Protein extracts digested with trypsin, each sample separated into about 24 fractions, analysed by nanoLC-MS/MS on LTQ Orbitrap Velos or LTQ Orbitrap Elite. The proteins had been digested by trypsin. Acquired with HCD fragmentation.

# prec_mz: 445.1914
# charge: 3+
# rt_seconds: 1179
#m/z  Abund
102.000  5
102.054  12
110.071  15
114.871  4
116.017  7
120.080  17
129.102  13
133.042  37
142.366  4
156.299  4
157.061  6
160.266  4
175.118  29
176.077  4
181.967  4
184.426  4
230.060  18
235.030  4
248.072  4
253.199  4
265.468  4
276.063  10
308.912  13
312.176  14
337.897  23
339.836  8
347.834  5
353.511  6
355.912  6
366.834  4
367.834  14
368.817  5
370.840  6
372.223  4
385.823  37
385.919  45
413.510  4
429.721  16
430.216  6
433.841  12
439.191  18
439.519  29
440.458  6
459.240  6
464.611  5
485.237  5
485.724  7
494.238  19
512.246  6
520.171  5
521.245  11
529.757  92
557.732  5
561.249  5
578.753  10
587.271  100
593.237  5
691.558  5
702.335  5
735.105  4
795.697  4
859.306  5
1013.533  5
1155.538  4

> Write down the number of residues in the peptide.
Number of residues: 10.

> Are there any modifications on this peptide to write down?
Yes, as follows: carbamidomethylation on C1.

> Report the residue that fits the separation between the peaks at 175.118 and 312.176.
Observed difference: 137.058. Matching residue: histidine (H). Residue mass: 137.059.

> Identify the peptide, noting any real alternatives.
C(cam)DAERENFHR - 90%

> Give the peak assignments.
- 102.05: immonium E
- 110.07: immonium H
- 120.08: immonium F
- 133.04: a(1)
- 175.12: y(1)
- 248.07: a(2)
- 276.06: b(2)
- 312.18: y(2)
- 429.72: y(6)²⁺
- 439.19: precursor-H2O³⁺
- 439.52: precursor-NH3³⁺
- 459.24: y(3)
- 485.24: y(7)-H2O²⁺
- 485.72: y(7)-NH3²⁺
- 494.24: y(7)²⁺
- 521.25: y(8)-NH3²⁺
- 529.76: y(8)²⁺
- 578.75: y(9)-NH3²⁺
- 587.27: y(9)²⁺

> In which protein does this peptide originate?
Protein unc-45 homolog A (UNC45A, Q9H3U1), residues 384 to 393.

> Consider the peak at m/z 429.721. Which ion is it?
You are looking at y(6)²⁺ at m/z 429.721, which corresponds to the last 6 residues (RENFHR), charge 2+.